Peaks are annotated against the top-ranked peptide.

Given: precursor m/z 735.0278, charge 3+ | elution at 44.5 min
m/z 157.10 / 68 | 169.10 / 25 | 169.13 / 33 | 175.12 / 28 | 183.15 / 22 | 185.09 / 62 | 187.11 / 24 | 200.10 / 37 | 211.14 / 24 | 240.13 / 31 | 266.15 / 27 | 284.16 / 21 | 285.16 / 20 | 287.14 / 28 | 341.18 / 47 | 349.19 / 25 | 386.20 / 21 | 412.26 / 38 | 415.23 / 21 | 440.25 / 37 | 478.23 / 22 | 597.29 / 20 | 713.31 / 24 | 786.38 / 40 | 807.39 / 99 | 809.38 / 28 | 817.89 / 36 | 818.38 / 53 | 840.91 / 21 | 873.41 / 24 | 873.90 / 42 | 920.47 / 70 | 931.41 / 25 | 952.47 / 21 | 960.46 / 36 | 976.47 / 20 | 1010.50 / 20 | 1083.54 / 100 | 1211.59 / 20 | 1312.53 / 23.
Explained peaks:
ion	m/z
y8	931.41
y11	1312.53
y12(2+)	713.31
y14(2+)	818.38
y17(2+)	960.46
b2	185.09
b3	284.16
b4	341.18
b5	440.25
y14-CH4SO(2+)	786.38
y14-H2O(2+)	809.38
y15-H2O(2+)	873.41
y15-NH3(2+)	873.90
b3-H2O	266.15
b18-H2O(2+)	976.47
a2	157.10
a5	412.26
internal GVQ	285.16
Sequence: SPVGVQPILN[Deamidated]EHTFC[Propionamide]AGM[Oxidation]SK
Probability: 80%
Not ruled out: none

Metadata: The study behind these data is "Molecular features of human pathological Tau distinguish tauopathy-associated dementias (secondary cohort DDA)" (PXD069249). Source species: Homo sapiens. Pathological Tau was isolated from post-mortem brain tissue of people with different tauopathies to find disease-specific molecular features. This subset compares progressive supranuclear palsy, corticobasal degeneration and Pick's disease in one brain region (Brodmann area 39). Sample details: material: brain tissue, Brodmann area 39; extract: sarkosyl-insoluble fraction; clinical group: progressive supranuclear palsy. Digest: trypsin. Recorded with HCD fragmentation (instrument: Q Exactive HF).